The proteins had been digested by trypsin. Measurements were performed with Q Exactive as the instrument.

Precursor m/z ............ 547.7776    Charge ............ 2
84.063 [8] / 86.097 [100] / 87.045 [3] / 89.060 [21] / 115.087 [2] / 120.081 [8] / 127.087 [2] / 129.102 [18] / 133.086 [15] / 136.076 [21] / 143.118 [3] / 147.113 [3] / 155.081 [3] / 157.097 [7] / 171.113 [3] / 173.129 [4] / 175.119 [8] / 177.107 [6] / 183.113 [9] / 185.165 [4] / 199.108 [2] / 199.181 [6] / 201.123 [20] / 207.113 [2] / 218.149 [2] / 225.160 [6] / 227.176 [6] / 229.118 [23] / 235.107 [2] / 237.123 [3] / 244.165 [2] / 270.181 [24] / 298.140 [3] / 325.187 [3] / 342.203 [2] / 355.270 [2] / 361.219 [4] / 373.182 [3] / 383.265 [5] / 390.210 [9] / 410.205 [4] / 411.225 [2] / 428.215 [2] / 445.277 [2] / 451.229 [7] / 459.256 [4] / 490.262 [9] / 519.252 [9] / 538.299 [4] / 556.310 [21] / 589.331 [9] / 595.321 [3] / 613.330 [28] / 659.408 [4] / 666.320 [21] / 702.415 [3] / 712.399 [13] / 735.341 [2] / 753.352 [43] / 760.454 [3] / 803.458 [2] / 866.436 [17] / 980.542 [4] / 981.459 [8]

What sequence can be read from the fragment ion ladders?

Charge 2+ and m/z 547.7776 put the neutral mass of the precursor at 1093.541 Da.

Reading the y ions from the C-terminus, with water plus a proton (19.018) as the start:
y1 175.119: +156.101 = R
y3 390.210: +215.091 = a gap that could be N + T, or Q + S
y4 519.252: +129.042 = E
y5 666.320: +147.068 = F
y6 753.352: +87.032 = S
y7 866.436: +113.084 = L/I
y8 981.459: +115.023 = D
Taking the last y ion from MH+ leaves 113.09 = L/I

b series, N-terminal residue first, counted from a proton (1.007):
b2 229.118: +228.111 = a gap that could be D + L/I, or E + V, or M + P
b3 342.203: +113.085 = L/I

From these steps alone: LDLSFE<215.091>R. L = Leu or Ile.

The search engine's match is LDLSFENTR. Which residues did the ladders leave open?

NT accounts for the 215.091 gap (calc. 215.091).
Peptide mass: 1093.540 Da (calculated).

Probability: 99%
Peak annotations: 86.097 is imm. L/I, 120.081 is imm. F, 175.119 is y1, 201.123 is a2, 207.113 is internal SF-CO, 229.118 is b2, 235.107 is internal SF, 342.203 is b3, 373.182 is y3-NH3, 390.210 is y3, 411.225 is b4-H2O, 519.252 is y4, 666.320 is y5, 735.341 is y6-H2O, 753.352 is y6, 866.436 is y7, 981.459 is y8
Probable co-eluting peptide: GVLLVGPPGTGK/2 at m/z 547.83, with 147.113 is y1, 157.097 is b2, 270.181 is b3, 383.265 is b4, 459.256 is y5, 556.310 is y6, 613.330 is y7, 712.399 is y8